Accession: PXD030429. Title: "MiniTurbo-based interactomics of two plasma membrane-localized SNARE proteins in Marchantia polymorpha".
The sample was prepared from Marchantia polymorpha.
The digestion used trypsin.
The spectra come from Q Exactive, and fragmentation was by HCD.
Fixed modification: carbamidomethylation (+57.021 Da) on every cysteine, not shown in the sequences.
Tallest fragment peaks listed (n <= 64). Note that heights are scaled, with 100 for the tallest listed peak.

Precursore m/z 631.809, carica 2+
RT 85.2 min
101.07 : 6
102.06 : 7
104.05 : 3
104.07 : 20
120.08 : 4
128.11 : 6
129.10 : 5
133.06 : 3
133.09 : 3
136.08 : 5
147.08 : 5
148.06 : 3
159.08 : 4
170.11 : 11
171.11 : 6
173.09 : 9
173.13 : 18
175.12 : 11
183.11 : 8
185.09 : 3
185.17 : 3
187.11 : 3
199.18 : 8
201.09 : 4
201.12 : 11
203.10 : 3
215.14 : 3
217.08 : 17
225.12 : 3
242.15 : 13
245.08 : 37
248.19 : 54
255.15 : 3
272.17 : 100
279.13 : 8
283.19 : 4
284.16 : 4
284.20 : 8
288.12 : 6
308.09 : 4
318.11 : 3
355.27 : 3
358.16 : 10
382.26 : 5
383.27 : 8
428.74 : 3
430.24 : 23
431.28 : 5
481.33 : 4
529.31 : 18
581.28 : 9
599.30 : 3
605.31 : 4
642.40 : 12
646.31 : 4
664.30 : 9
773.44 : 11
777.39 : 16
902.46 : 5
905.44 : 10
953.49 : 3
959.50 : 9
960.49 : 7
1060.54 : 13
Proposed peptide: DELQLNYDPR
Est. probability: 0.90
Mods: none | Calculated monoisotopic mass: 1261.5939 Da | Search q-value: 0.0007 | Precursor neutral mass: 1261.603 Da | Order not fixed by the main ion series: D1-E2, N6-D8
Assignments:
- 101.07: imm. Q
- 102.06: imm. E
- 136.08: imm. Y
- 175.12: y1
- 217.08: a2
- 245.08: b2
- 255.15: y2-NH3
- 272.17: y2
- 358.16: b3
- 581.28: b5-H2O
- 599.30: b5
- 664.30: y5
- 777.39: y6
- 905.44: y7